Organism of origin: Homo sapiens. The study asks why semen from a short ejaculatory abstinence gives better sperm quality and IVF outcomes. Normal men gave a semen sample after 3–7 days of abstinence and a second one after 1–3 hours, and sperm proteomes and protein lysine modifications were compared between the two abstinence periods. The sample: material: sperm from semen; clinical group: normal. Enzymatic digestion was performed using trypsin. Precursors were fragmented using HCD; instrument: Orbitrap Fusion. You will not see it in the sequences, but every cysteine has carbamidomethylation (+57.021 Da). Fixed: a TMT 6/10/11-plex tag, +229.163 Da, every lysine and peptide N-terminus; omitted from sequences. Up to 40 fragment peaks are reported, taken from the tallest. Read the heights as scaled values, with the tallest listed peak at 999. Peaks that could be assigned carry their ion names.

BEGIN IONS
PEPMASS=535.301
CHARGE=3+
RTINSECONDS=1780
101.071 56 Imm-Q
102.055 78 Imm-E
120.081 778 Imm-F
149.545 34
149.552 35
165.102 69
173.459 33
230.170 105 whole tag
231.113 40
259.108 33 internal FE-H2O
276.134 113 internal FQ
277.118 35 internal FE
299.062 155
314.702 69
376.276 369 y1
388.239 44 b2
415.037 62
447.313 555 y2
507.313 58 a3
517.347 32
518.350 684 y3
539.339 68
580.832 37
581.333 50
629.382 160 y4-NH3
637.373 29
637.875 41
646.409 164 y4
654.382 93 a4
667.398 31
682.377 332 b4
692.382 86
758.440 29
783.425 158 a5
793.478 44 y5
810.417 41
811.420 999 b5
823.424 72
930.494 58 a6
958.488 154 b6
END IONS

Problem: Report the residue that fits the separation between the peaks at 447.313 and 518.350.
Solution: Delta = 71.037; match: alanine (A) (residue mass 71.037).

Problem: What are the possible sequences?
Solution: TGFFEFQAAK - 0.99

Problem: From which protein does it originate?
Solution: Leucine--tRNA ligase, cytoplasmic (LARS1, Q9P2J5), residues 823 to 832.

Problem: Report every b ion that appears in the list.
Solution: b2, b4, b5 and b6.